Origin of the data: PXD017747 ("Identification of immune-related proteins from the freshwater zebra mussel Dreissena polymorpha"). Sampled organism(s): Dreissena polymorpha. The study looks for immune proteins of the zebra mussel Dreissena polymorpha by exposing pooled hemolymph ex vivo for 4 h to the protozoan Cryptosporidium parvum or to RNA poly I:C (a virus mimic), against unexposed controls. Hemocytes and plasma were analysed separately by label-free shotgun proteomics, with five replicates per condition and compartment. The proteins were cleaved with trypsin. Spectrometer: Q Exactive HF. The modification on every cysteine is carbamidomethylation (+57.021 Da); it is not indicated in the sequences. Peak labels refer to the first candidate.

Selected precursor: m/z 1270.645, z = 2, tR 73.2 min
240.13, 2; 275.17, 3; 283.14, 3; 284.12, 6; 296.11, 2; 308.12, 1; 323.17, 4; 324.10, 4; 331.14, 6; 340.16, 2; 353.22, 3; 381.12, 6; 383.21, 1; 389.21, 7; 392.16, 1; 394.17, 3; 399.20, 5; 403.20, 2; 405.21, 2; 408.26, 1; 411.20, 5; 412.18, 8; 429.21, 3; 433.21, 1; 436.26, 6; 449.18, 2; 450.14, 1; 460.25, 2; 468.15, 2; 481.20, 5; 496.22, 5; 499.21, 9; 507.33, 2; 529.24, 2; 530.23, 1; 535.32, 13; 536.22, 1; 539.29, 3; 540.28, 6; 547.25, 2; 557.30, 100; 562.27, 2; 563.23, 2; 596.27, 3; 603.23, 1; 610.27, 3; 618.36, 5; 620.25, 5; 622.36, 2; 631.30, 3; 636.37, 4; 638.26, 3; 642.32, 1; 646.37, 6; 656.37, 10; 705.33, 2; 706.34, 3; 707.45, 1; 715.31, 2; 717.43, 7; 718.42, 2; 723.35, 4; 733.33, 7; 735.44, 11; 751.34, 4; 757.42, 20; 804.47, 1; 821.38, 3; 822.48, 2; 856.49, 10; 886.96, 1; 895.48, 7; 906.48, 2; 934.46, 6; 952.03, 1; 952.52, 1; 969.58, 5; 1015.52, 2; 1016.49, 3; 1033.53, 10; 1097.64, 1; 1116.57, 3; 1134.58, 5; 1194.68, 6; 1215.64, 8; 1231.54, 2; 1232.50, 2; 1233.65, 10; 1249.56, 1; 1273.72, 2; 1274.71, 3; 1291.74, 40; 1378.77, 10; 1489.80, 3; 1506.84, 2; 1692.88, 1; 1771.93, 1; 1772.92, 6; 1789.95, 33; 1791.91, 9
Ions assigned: y3 = 275.17, y4 = 389.21, y5 = 460.25, y6 = 557.30, y7 = 656.37, y8 = 757.42, y9 = 856.49, y10 = 969.58, y11 = 1097.64, y12 = 1194.68, y13 = 1291.74, y13^2 = 646.37, y14 = 1378.77, y15 = 1506.84, y17 = 1692.88, y18 = 1789.95, y18^2 = 895.48, y19^2 = 952.03, b3 = 331.14, b6 = 638.26, b7 = 751.34, b12 = 1249.56, y6-NH3 = 540.28, y13-H2O = 1273.72, y13-NH3 = 1274.71, y15-NH3 = 1489.80, y18-H2O = 1771.93, y18-NH3 = 1772.92, y18-NH3^2 = 886.96, y21-NH3^2 = 1015.52, b6-H2O = 620.25, b7-H2O = 733.33, b12-H2O = 1231.54, b12-NH3 = 1232.50, a6 = 610.27, a7 = 723.35, internal PAN = 283.14, internal PGE = 284.12, internal CY-CO = 296.11, internal YGS = 308.12, internal PPQ = 323.17, internal CY = 324.10, internal PANG = 340.16, internal CYG = 381.12, internal PANGA = 411.20, internal PGEQ = 412.18, internal PPQL = 436.26, internal CYGS = 468.15, internal PGEQS = 499.21, internal PPQLV = 535.32, internal PGEQSP = 596.27, internal PPQLVT = 636.37
Putative peptide: GLCYGSLPGEQSPPQLVTVPANGAK, probability 99%
Monoisotopic mass: 2539.2741 Da
Share of listed intensity explained: 72%
Backbone bonds with an ion: 17 of 24
Protein: Alpha-2-macroglobulin domain-containing protein (DPMN_187017, A0A9D4DPQ8)
Location: 468-492
Species: Dreissena polymorpha
Residues whose order the peaks leave open: G1-C3, Y4-S6, G9-E10, G23-K25